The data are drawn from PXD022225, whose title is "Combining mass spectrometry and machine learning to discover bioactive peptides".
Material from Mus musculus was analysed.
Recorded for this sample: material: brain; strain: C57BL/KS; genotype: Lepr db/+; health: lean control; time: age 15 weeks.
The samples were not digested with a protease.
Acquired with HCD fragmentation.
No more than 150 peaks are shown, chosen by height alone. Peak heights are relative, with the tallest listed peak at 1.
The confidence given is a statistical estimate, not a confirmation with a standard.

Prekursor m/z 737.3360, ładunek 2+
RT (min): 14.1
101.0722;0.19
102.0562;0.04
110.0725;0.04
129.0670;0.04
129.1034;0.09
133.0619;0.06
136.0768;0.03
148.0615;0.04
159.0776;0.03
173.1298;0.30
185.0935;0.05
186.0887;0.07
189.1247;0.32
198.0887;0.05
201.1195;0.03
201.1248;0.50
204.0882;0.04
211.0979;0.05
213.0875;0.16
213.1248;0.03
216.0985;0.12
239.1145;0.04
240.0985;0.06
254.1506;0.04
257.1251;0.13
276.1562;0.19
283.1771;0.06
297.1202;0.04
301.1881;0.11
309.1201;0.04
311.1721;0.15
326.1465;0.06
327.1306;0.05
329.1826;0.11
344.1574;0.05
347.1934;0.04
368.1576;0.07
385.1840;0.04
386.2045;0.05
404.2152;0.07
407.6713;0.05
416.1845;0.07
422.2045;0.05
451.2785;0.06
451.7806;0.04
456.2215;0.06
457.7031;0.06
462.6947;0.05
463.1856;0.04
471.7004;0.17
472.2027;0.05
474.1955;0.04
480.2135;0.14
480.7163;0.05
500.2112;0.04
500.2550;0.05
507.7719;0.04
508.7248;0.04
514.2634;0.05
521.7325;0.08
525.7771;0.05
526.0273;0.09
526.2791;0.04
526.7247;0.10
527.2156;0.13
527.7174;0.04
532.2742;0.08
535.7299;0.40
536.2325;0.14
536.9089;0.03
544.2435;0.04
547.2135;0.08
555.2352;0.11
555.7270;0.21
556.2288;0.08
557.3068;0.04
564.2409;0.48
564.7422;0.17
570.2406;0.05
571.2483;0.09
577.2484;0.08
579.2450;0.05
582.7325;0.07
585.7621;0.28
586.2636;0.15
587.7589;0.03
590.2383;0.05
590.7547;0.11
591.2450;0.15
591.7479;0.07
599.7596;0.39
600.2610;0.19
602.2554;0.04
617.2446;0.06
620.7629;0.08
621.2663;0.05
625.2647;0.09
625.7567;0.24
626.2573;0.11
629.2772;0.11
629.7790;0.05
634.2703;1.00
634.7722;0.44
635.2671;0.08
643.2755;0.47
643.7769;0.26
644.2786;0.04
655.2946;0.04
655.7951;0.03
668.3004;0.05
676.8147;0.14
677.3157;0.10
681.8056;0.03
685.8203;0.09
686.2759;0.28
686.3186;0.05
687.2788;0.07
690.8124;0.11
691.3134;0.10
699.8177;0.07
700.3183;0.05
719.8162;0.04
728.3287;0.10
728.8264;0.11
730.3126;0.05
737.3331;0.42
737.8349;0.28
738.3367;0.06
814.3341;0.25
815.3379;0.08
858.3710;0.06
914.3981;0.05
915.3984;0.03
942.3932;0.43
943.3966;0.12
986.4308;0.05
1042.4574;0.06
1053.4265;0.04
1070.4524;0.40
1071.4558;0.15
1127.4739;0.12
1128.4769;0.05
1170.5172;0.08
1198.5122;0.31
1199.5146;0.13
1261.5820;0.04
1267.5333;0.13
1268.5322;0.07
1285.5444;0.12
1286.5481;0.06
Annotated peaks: y2+ 189.1247 | y3+ 276.1562 | y4+ 347.1934 | y5+ 404.2152 | y6+ 532.2742 | y12+ 1261.5820 | b2+ 213.0875 | b4+ 456.2215 | b5+ 571.2483 | b6+ 686.2759 | b7+ 814.3341 | b7++ 407.6713 | b8+ 942.3932 | b8++ 471.7004 | b9+ 1070.4524 | b9++ 535.7299 | b10+ 1127.4739 | b10++ 564.2409 | b11+ 1198.5122 | b11++ 599.7596 | b12+ 1285.5444 | b12++ 643.2755 | b13++ 699.8177 | y4-H2O+ 329.1826 | y5-H2O+ 386.2045 | y6-H2O+ 514.2634 | b8-H2O++ 462.6947 | b8-NH3++ 463.1856 | b9-NH3+ 1053.4265 | b9-H2O++ 526.7247 | b9-NH3++ 527.2156 | b10-H2O++ 555.2352 | b10-NH3++ 555.7270 | b11-H2O++ 590.7547 | b11-NH3++ 591.2450 | b12-H2O+ 1267.5333 | b12-H2O++ 634.2703 | b13-H2O++ 690.8124 | a2+ 185.0935 | a8+ 914.3981 | a9+ 1042.4574 | a11+ 1170.5172 | precursor-H2O++ 728.3287 | precursor-NH3++ 728.8264 | precursor++ 737.3331 | int GA 129.0670 | int AS 159.0776 | int SL-CO 173.1298 | int QG 186.0887 | int GAS-H2O 198.0887 | int SL 201.1248 | int GAS 216.0985 | int QQ 257.1251 | int QGAS 344.1574 | int QQQ 385.1840 | int DSRD 474.1955 | int DQQQ 500.2112 | imm Q 101.0722 | b8++ 13C 472.2027 | b9-NH3++ 13C 527.7174 | b9++ 13C 536.2325 | b10-NH3++ 13C 556.2288 | b10++ 13C 564.7422 | b11-NH3++ 13C 591.7479 | b11++ 13C 600.2610 | b12-H2O++ 13C 634.7722 | b12++ 13C 643.7769 | b12++ 13C2 644.2786 | b6+ 13C 687.2788 | b13-H2O++ 13C 691.3134 | b13++ 13C 700.3183 | precursor++ 13C 737.8349 | precursor++ 13C2 738.3367 | b7+ 13C 815.3379 | a8+ 13C 915.3984 | b8+ 13C 943.3966 | b9+ 13C 1071.4558 | b10+ 13C 1128.4769 | b11+ 13C 1199.5146 | b12-H2O+ 13C 1268.5322 | b12+ 13C 1286.5481
Call: PDSRDDQQQGASLG - 99%
PTMs: none; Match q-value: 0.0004; Protein: Long-chain-fatty-acid--CoA ligase ACSBG1 (Acsbg1, Q99PU5); Species: Mus musculus; Neutral mass: 1472.657 Da